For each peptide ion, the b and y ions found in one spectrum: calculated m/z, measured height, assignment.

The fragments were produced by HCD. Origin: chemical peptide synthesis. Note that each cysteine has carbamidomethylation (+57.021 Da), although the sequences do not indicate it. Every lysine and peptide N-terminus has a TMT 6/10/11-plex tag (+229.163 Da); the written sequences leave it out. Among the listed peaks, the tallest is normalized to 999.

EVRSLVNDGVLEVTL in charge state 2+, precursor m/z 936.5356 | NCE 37
132.102;30 = y1+
233.150;170 = y2+
359.213;50 = b1+
458.281;20 = b2+
514.309;50 = b7++
571.822;679 = b8++
600.333;420 = b9++
614.382;10 = b3+
649.867;669 = b10++
706.409;539 = b11++
757.433;90 = y14++
770.930;999 = b12++
820.464;130 = b13++
870.988;40 = b14++
913.567;40 = b6+
1027.610;20 = b7+
1142.637;120 = b8+
1199.658;80 = b9+
1298.727;100 = b10+
1411.811;40 = b11+
1513.858;20 = y14+
1540.853;70 = b12+

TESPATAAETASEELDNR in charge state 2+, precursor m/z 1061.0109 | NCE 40
175.119;320 = y1+
289.162;999 = y2+
331.218;250 = b1+
404.189;50 = y3+
460.260;509 = b2+
517.273;140 = y4+
547.292;290 = b3+
646.315;110 = y5+
715.382;170 = b5+
816.430;140 = b6+
862.390;70 = y7+
887.467;180 = b7+
933.427;60 = y8+
958.504;90 = b8+
1034.475;110 = y9+
1087.547;120 = b9+
1163.517;40 = y10+
1188.595;30 = b10+
1234.555;70 = y11+
1305.592;80 = y12+
1406.639;40 = y13+
1477.677;50 = y14+
1574.729;100 = y15+
1661.761;40 = y16+

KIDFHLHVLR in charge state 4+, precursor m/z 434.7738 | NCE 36
175.119;230 = y1+
262.669;270 = y4++
288.203;120 = y2+
294.218;30 = b1++
319.211;30 = y5++
350.760;20 = b2++
367.227;20 = b5+++
387.271;290 = y3+
387.740;40 = y6++
408.273;999 = b3++
461.275;30 = y7++
481.807;270 = b4++
524.330;370 = y4+
550.337;290 = b5++
575.330;20 = y9++
587.428;10 = b1+
606.879;40 = b6++
637.414;150 = y5+
774.473;20 = y6+
815.539;90 = b3+
962.608;50 = b4+

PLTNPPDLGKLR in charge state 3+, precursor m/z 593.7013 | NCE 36
175.119;180 = y1+
288.203;10 = y2+
327.223;10 = b1+
351.745;20 = y4++
408.287;999 = y5++
440.307;110 = b2+
465.800;20 = y6++
514.327;30 = y7++
541.355;120 = b3+
562.853;270 = y8++
619.875;50 = y9++
655.398;400 = b4+
670.398;70 = y10++
702.482;30 = y4+
726.940;40 = y11++
746.450;40 = b10++
752.450;10 = b5+
802.992;100 = b11++
815.566;90 = y5+
930.593;30 = y6+
964.530;280 = b7+
1027.646;110 = y7+
1124.699;190 = y8+
1238.742;40 = y9+
1339.790;40 = y10+
1452.874;10 = y11+

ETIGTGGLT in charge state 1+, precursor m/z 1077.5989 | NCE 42
233.150;10 = y2+
359.213;999 = b1+
460.260;899 = b2+
573.345;200 = b3+
630.366;260 = b4+
731.414;70 = b5+
788.435;100 = b6+
845.457;90 = b7+

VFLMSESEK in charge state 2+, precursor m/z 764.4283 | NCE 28
329.239;999 = b1+
376.276;461 = y1+
476.307;538 = b2+
505.318;77 = y2+
589.391;384 = b3+
592.350;307 = y3+
720.432;230 = b4+
808.425;307 = y5+
936.506;77 = b6+
939.465;230 = y6+
1052.550;77 = y7+
1199.618;230 = y8+

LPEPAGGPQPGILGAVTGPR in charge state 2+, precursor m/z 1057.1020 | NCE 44
175.119;120 = y1+
272.172;100 = y2+
329.193;200 = y3+
343.254;999 = b1+
430.241;170 = y4+
440.307;100 = b2+
529.309;90 = y5+
569.350;310 = b3+
600.346;60 = y6+
657.368;190 = y7+
666.402;40 = b4+
737.440;70 = b5+
770.452;210 = y8+
794.461;80 = b6+
851.482;180 = b7+
883.536;60 = y9+
940.557;110 = y10+
1037.610;739 = y11+
1076.594;90 = b9+
1165.669;40 = y12+
1262.722;170 = y13+
1319.743;100 = y14+
1376.765;140 = y15+
1447.802;70 = y16+
1544.854;320 = y17+
1673.897;20 = y18+
1770.950;170 = y19+

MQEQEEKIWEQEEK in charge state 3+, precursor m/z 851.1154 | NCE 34
361.211;400 = b1+
376.276;599 = y1+
489.269;200 = b2+
505.318;400 = y2+
618.312;200 = b3+
634.361;400 = y3+
681.360;999 = b7++
737.902;999 = b8++
762.419;400 = y4+
774.445;400 = y8++
830.942;599 = b9++
838.967;200 = y9++
875.413;200 = b5+
891.462;400 = y5+
895.463;599 = b10++
1004.456;200 = b6+
1077.541;599 = y6+
1190.625;200 = y7+

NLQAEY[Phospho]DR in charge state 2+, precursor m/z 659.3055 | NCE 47
175.119;999 = y1+
290.146;80 = y2+
344.213;769 = b1+
457.297;320 = b2+
533.176;130 = y3+
585.356;330 = b3+
656.393;130 = b4+
662.218;30 = y4+
733.255;70 = y5+
785.435;70 = b5+
974.398;30 = y7+
1143.492;20 = b7+

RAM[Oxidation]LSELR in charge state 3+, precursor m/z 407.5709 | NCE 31
175.119;420 = y1+
193.639;90 = b1++
229.158;40 = b2++
252.642;30 = y4++
288.203;999 = y2+
302.676;30 = b3++
309.184;10 = y5++
359.218;20 = b4++
402.734;90 = b5++
417.246;230 = y3+
457.308;10 = b2+
467.255;579 = b6++
504.278;599 = y4+
523.797;90 = b7++
617.362;220 = y5+
933.503;30 = b6+

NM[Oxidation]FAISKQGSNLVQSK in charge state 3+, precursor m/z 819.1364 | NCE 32
344.213;333 = b1+
376.276;666 = y1+
463.308;666 = y2+
591.366;999 = y3+
633.868;333 = b7++
690.435;666 = y4+
773.969;333 = y10++
817.486;666 = y11++
826.945;666 = b11++
874.028;333 = y12++
883.487;666 = b12++
909.546;333 = y13++
933.021;666 = b13++
983.080;666 = y14++
997.051;333 = b14++
1061.615;333 = y8+

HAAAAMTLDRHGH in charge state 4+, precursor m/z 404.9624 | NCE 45
156.077;340 = y1+
184.118;310 = b1++
213.098;190 = y2+
219.637;150 = b2++
255.155;120 = b3++
290.674;50 = b4++
350.157;60 = y3+
367.229;999 = b1+
418.212;20 = y7++
438.266;300 = b2+
506.258;60 = y4+
509.303;160 = b3+
580.340;70 = b4+
621.285;60 = y5+
651.378;30 = b5+
734.369;40 = y6+
835.417;50 = y7+

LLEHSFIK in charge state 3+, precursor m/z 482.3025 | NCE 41
343.254;370 = b1+
361.724;280 = b4++
376.276;509 = y1+
405.240;110 = b5++
456.338;410 = b2+
478.774;10 = b6++
489.360;360 = y2+
585.381;999 = b3+
636.428;180 = y3+
722.440;40 = b4+
723.460;180 = y4+
809.472;10 = b5+
860.519;10 = y5+

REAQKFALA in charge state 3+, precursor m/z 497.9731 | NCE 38
193.639;128 = b1++
203.139;468 = y2+
258.161;213 = b2++
293.679;149 = b3++
357.708;128 = b4++
386.271;64 = b1+
515.314;106 = b2+
536.337;404 = b5++
553.824;170 = y8++
586.351;170 = b3+
609.872;765 = b6++
645.390;999 = b7++
701.932;43 = b8++
714.410;149 = b4+
778.502;85 = y5+
977.598;43 = y7+
1106.641;43 = y8+